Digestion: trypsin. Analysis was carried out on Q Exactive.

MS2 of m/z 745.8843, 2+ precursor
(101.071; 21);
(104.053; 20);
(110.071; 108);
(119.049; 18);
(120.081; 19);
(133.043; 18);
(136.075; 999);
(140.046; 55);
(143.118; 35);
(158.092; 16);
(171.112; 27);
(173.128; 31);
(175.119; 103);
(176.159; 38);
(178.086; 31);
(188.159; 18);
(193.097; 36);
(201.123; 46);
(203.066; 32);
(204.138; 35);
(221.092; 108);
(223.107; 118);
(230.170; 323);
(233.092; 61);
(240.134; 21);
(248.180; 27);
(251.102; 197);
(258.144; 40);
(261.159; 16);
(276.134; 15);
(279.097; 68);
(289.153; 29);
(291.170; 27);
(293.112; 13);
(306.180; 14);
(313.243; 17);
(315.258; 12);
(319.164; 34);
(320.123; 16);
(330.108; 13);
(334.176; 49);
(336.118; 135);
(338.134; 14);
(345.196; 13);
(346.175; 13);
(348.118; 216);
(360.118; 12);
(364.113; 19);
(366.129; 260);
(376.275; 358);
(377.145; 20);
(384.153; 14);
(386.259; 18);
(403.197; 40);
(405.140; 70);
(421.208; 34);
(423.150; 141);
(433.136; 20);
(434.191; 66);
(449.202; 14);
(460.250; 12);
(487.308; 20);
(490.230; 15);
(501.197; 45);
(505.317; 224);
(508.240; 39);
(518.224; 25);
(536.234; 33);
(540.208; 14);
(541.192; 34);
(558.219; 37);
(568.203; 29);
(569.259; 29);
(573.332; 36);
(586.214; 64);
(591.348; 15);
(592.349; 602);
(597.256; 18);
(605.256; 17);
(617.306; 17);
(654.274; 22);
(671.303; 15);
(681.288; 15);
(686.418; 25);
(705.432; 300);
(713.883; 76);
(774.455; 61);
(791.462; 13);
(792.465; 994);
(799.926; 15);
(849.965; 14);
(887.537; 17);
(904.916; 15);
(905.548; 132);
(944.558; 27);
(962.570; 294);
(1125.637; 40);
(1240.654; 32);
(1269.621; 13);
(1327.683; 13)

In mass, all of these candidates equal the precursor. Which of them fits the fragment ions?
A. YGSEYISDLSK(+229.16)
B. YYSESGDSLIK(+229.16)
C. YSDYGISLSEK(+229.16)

Option: C; peptide: YSDYGISLSEK(+229.16).

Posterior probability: 0.99
Fragment annotation: y1 (376.275), y2 (505.317), y3 (592.349), y4 (705.432), y5 (792.465), y6 (905.548), y7 (962.570), y8 (1125.637), y9 (1240.654), y10 (1327.683), b2 (251.102), b3 (366.129), b5 (586.214), y2-18 (487.308), y5-18 (774.455), y6-18 (887.537), y7-18 (944.558), b2-18 (233.092), b3-18 (348.118), b5-18 (568.203), b6-18 (681.288), a2 (223.107), a3 (338.134), a5 (558.219), int. GI-28 (143.118), int. GI (171.112), int. IS-28 (173.128), int. YG-28 (193.097), int. IS (201.123), int. SD (203.066), int. YG (221.092), int. GIS-18 (240.134), int. GIS (258.144), int. DY (279.097), int. YGI (334.176), int. DYG (336.118), int. YGIS (421.208), int. SDYG (423.150), int. DYGI (449.202), Imm-Y (136.075), intact tag (230.170)